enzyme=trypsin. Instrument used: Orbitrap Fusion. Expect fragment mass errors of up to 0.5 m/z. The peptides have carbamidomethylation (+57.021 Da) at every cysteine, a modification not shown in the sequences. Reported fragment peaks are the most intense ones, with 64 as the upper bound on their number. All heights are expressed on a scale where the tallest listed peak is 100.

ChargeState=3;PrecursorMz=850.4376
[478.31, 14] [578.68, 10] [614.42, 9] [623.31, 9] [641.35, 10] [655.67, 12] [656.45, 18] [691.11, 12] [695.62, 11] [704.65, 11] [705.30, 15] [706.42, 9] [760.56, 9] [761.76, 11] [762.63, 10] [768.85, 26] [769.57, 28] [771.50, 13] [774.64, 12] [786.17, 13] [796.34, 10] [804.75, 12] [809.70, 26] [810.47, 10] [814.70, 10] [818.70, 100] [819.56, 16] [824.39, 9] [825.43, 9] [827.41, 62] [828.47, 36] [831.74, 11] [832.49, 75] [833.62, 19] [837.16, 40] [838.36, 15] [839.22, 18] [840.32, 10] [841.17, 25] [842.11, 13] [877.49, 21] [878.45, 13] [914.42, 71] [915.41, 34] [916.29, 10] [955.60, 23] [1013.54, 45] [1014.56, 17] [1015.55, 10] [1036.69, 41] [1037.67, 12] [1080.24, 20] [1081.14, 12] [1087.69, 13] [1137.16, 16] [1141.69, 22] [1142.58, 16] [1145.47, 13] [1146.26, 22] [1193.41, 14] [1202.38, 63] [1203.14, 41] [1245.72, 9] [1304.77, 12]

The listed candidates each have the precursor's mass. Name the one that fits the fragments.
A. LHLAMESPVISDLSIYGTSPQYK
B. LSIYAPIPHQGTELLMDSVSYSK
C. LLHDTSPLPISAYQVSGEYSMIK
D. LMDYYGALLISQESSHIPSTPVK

C = LLHDTSPLPISAYQVSGEYSMIK. Matched fragment ions of the b and y series: 4 for A, 6 for B, 19 for C and 4 for D.

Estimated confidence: confident
Assignments: 478.31 (y4); 623.31 (y5-H2O or b12++); 641.35 (y5); 768.85 (b14++); 818.70 (b15++); 827.41 (y7); 828.47 (y7 isotope); 837.16 (y15++); 877.49 (b8); 878.45 (b8 isotope); 914.42 (y8); 915.41 (y8 isotope); 1013.54 (y9); 1014.56 (y9 isotope); 1036.69 (b19++); 1080.24 (b20++); 1087.69 (b10); 1141.69 (y10); 1142.58 (y10 isotope); 1202.38 (b22++); 1245.72 (b12); 1304.77 (y11)